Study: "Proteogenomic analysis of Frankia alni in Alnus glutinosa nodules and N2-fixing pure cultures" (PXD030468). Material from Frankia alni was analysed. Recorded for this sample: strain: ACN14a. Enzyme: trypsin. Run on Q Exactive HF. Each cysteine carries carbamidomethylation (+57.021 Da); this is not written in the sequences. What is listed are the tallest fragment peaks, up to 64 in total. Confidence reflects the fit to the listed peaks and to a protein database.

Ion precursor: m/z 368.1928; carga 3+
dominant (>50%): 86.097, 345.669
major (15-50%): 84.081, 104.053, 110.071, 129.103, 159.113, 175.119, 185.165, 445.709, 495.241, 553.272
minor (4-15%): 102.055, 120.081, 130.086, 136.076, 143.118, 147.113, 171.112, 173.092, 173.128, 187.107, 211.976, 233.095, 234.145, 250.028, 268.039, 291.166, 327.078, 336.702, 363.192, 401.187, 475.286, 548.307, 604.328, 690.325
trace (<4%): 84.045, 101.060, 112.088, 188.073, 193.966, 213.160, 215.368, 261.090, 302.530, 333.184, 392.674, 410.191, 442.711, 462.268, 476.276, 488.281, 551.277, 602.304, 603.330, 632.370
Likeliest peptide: LVAEHGYTGR
Estimated probability: 0.99
Share of listed intensity explained: 57%
Bonds covered: 7 of 9
Protein match: Aspartyl/glutamyl-tRNA(Asn/Gln) amidotransferase subunit B (gatB, Q0RDI4)
Protein positions: 334-343
Measured neutral mass: 1101.557 Da
Stretches of unproven order: G6-Y7, T8-G9
Marked peaks: 86.097: immonium L/I | 345.669: y6^2 | 553.272: y5 | 185.165: a2 | 110.071: immonium H | 445.709: y8^2 | 495.241: y9^2 | 175.119: y1 | 690.325: y6 | 143.118: int(VA-CO) | 401.187: y7-H2O^2 | 136.076: immonium Y | 102.055: immonium E | 171.112: int(VA) | 84.045: immonium E-H2O | 410.191: y7^2 | 333.184: y3 | 213.160: b2 | 112.088: immonium R-NH3